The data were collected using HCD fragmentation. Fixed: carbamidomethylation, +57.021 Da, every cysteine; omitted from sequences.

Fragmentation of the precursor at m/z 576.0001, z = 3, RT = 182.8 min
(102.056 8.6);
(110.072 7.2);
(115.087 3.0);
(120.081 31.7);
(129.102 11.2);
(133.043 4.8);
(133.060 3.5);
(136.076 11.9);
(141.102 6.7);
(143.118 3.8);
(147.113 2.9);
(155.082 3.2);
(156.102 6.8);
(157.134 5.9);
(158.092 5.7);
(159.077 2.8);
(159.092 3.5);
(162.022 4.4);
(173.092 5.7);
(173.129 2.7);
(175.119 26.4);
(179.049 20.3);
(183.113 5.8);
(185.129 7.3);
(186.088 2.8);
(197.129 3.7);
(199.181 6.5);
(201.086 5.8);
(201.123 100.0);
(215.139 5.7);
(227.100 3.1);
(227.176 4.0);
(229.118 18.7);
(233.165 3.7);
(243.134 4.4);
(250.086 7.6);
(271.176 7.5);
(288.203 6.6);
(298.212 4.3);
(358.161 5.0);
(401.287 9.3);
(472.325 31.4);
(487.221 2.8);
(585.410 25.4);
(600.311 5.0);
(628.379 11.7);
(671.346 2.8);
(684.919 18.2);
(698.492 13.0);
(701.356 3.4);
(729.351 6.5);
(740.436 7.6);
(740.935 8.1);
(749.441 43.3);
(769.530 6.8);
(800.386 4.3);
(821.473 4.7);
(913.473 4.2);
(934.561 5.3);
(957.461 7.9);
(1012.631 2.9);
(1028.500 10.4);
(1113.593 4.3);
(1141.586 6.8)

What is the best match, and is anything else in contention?
#1 DIELSRNEALIALLR - 99%

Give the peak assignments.
y1 at 175.119 | y2 at 288.203 | y3 at 401.287 | y4 at 472.325 | y5 at 585.410 | y6 at 698.492 | y7 at 769.530 | y11²⁺ at 628.379 | y12²⁺ at 684.919 | y13²⁺ at 749.441 | b2 at 229.118 | b3 at 358.161 | b8 at 957.461 | b9 at 1028.500 | b10 at 1141.586 | y1-NH3 at 158.092 | y2-NH3 at 271.176 | y13-H2O²⁺ at 740.436 | y13-NH3²⁺ at 740.935 | a2 at 201.123 | a10 at 1113.593 | internal AL-CO at 157.134 | internal EA-CO at 173.092 | internal AL at 185.129 | internal LI-CO at 199.181 | internal EA at 201.086 | internal IE-CO at 215.139 | internal LI at 227.176 | internal IE at 243.134 | internal ALI at 298.212 | immonium E at 102.056

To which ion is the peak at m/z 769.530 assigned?
m/z 769.530 is identified as y7, representing the last 7 residues (ALIALLR), charge 1+.

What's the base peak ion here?
The peak at m/z 201.123 is assigned to a2, which represents the first 2 residues (DI), charge 1+, minus CO.

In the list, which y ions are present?
y1, y2, y3, y4, y5, y6, y7, y11, y12 and y13.

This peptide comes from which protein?
Plastin-2 (LCP1, P13796), residues 239 to 253.